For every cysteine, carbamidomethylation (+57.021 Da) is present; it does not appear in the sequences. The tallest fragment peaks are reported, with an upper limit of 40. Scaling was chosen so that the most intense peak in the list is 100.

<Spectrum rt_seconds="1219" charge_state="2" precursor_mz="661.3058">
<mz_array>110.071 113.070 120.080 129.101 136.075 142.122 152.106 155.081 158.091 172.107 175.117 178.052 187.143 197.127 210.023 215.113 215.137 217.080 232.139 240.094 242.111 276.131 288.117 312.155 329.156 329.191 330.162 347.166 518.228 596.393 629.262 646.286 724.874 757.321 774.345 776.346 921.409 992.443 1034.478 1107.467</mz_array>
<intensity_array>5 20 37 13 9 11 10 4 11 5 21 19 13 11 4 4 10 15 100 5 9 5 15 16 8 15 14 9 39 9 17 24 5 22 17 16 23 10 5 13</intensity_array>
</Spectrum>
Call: LTDAFQQGGGN(deam)GR
Estimated probability: 0.99
Other contenders: none found
Elemental formula: C54H84N18O21; Matched intensity: 73%; Bonds covered: 9 of 12; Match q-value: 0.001; Protein: Translation initiation factor IF-2 (infB, Q8CJQ8); Location: 46-58; Taxon: Streptomyces coelicolor
Assigned peaks:
- 175.12: y1
- 232.14: y2
- 347.17: y3
- 518.23: y6
- 646.29: y7
- 774.35: y8
- 921.41: y9
- 992.44: y10
- 1107.47: y11
- 215.14: b2
- 330.16: b3
- 158.09: y1-NH3
- 215.11: y2-NH3
- 329.16: y3-H2O
- 629.26: y7-NH3
- 757.32: y8-NH3
- 197.13: b2-H2O
- 312.16: b3-H2O
- 187.14: a2
- 217.08: int(TD)
- 276.13: int(FQ)
- 288.12: int(TDA)
- 120.08: imm F

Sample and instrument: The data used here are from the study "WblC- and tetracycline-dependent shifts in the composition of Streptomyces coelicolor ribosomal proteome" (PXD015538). In terms of species, the sample is from Streptomyces coelicolor A3(2). Experimental condition: strain: A3(2); material: 70S ribosome fraction; genotype: wild type; treatment: untreated. Protease for the digest: trypsin. Which instrument and fragmentation? Q Exactive and HCD.